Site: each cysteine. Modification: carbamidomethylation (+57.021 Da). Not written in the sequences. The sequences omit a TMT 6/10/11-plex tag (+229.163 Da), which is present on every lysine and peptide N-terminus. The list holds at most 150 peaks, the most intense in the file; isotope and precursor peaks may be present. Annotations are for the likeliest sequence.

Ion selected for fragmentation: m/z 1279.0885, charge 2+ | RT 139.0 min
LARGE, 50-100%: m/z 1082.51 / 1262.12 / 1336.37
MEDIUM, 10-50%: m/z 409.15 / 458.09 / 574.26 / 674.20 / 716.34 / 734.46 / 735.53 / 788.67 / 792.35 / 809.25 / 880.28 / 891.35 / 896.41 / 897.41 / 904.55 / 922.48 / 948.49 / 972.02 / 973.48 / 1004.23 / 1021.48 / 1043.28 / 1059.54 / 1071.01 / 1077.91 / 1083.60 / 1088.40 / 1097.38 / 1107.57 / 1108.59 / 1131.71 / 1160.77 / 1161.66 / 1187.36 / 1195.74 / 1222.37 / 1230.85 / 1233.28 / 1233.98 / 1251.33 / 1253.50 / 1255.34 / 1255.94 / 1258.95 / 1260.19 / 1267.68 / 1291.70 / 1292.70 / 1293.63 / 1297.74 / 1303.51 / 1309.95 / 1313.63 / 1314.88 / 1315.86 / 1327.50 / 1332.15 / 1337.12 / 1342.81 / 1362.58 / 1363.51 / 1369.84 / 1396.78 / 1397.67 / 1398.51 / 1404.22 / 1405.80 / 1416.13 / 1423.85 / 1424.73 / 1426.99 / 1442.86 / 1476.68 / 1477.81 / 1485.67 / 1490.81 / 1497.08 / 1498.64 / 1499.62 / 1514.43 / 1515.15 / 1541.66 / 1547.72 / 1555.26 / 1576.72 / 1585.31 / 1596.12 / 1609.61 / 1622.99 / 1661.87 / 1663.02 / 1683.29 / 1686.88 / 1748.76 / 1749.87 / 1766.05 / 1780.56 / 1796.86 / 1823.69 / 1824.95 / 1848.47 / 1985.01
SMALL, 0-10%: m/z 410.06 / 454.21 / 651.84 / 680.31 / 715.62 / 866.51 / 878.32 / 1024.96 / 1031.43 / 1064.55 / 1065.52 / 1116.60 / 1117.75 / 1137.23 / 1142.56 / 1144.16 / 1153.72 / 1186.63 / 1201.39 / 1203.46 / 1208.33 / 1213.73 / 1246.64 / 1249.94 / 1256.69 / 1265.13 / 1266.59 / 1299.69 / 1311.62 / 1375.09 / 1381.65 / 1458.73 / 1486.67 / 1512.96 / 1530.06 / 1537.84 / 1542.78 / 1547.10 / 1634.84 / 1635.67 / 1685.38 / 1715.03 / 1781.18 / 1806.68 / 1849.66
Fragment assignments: 409.15 y3+ +SFR, 734.46 y6+ +PLD, 922.48 y8+ +GM, 1082.51 y9+ +C, 1195.74 y10+ +I, 1266.59 y11+ +A, 1498.64 y13+ +TM, 1661.87 y14+ +Y, 1748.76 y15+ +S, 1107.57 y19++, 458.09 b2+ +NN, 809.25 b5+ +SYT, 896.41 b6+ +S, 1059.54 b7+ +Y, 1291.70 b9+ +TM, 1362.58 b10+ +A, 1635.67 b12+ +IC, 1823.69 b14+ +GM, 716.34 y6-H2O+, 792.35 b5-NH3+, 878.32 b6-H2O+, 1142.56 b8-H2O+, 1458.73 b11-NH3+, 1806.68 b14-NH3+, 680.31 a4+, 1031.43 a7+, 410.06 y3+ 13C, 735.53 y6+ 13C, 1083.60 y9+ 13C, 1292.70 b9+ 13C, 1363.51 b10+ 13C, 1499.62 y13+ 13C, 1663.02 y14+ 13C
Candidate: NNSYTSYTMAICGMPLDSFR
Confidence: secure, 99%
Competing matches: none in contention
Molecular formula: C107[13C]4H170N27[15N]O35S3; Precursor mass error: -1.0 ppm; Bonds covered: 11 of 19; Order taken from the database: S3-T5, T8-M9, G13-M14, P15-D17, S18-R20

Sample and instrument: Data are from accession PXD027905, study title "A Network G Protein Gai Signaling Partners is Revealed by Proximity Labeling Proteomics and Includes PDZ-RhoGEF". The sample is from Homo sapiens. The study used BioID2 proximity labeling in intact cells to find proteins that selectively interact with the GTP-bound (active) form of Gαi1. Biotinylated proteins from cells expressing BioID2-tagged Gαi1 constructs, including a constitutively active mutant, were compared by TMT 10-plex quantitative proteomics. All conditions are multiplexed in one pooled, fractionated sample. Proteins were proteolysed with trypsin. Mass spectrometer: Orbitrap Fusion. Fragmentation method: CID. Low-resolution MS/MS; allow 0.5 m/z on fragment masses.